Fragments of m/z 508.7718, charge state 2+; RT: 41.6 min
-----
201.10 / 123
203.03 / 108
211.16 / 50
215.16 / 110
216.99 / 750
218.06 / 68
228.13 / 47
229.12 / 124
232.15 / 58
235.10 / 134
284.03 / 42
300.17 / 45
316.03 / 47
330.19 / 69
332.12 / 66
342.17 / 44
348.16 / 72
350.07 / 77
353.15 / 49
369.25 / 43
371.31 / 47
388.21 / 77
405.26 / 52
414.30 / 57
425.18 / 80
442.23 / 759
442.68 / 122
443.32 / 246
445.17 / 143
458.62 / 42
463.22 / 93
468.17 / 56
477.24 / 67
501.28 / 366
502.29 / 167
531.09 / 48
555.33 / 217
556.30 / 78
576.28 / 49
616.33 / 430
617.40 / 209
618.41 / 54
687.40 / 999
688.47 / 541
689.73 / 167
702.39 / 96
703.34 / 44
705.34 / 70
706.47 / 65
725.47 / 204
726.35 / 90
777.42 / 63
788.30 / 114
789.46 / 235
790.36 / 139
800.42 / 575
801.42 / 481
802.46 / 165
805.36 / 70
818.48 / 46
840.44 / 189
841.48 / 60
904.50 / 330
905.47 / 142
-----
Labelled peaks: y3 +NVR at 388.21; y4 +L at 501.28; y5 +D at 616.33; y6 +A at 687.40; y7 +I at 800.42; b2 +SE at 216.99; b3 +I at 330.19; y4 M+1 at 502.29; y5 M+1 at 617.40; y6 M+1 at 688.47
Hits:
* SEIADLNVR, probability 85%
Calculated monoisotopic mass: 1015.5298 Da
Neutral mass: 1015.529 Da
Order not fixed by the main ion series: S1-E2, N7-R9

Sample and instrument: The sample is from Arabidopsis thaliana. Sample conditions: genotype: DCS5 overexpression (YFP tag); treatment: immunoprecipitation bait DCS5 (YFP tag). The protease here was trypsin. Mass spectrometer: Orbitrap Fusion. Fragmentation method: HCD. Fragment masses are of low resolution, good to about 0.5 m/z.